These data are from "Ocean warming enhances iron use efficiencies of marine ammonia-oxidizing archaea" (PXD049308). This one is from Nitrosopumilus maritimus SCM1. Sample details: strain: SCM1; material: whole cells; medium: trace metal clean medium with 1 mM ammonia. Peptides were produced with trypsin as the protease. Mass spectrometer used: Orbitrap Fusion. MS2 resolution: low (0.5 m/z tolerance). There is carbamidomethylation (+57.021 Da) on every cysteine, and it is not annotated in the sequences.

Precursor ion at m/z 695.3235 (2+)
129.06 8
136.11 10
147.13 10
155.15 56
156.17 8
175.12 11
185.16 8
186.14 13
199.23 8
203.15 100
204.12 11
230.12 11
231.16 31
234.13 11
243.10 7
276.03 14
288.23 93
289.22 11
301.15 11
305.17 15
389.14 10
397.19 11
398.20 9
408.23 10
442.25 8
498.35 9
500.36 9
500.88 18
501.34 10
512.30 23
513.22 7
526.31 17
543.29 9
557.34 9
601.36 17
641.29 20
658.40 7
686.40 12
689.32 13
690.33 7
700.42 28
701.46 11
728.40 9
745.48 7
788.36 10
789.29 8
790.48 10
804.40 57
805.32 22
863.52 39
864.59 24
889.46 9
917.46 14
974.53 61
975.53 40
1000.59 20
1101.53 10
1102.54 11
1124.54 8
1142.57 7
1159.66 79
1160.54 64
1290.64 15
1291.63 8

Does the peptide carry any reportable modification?
No reportable modification.

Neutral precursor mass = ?
The calculation (m/z − 1.00728) × 2 returns 1388.632 Da.

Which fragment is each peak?
| m/z | ion |
|---|---|
| 129.06 | y1-H2O |
| 136.11 | immonium Y |
| 147.13 | y1 |
| 203.15 | a2 |
| 231.16 | b2 |
| 234.13 | y2 |
| 288.23 | b3 |
| 397.19 | y3 |
| 512.30 | y4 |
| 513.22 | y4 iso1 |
| 641.29 | y5 |
| 686.40 | precursor-H2O(2+) |
| 804.40 | y6 |
| 805.32 | y6 iso1 |
| 917.46 | y7 |
| 974.53 | y8 |
| 975.53 | y8 iso1 |
| 1102.54 | y9 |
| 1142.57 | y10-NH3 |
| 1159.66 | y10 |
| 1160.54 | y10 iso1 |
| 1290.64 | y11 |
| 1291.63 | y11 iso1 |

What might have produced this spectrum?
1) VMGQGIYEDYSK: 0.99

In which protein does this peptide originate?
Membrane protein-like protein (Nmar_0620, A9A387), residues 544 to 555.

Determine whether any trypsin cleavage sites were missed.
No, none.

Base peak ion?
The ion at m/z 203.15 is a2, corresponding to the first 2 residues (VM), charge 1+, minus CO.